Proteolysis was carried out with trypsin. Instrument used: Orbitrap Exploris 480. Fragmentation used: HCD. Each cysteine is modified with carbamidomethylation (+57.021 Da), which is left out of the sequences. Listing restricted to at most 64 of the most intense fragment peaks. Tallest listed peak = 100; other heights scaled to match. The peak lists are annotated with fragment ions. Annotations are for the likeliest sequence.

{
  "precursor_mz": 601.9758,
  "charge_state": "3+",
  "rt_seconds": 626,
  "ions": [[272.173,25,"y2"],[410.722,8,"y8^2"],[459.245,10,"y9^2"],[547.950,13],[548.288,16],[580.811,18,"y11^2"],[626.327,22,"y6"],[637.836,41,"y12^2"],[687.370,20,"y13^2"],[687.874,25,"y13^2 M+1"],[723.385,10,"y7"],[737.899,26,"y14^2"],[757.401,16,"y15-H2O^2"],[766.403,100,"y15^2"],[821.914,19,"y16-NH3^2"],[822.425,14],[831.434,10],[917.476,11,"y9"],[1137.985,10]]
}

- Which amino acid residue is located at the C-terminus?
  Arginine, R.

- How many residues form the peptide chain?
  18 residues.

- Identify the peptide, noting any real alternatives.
  GSQGTVNSRPPPPGAEPR
Reliability: 0.99
Other contenders: none found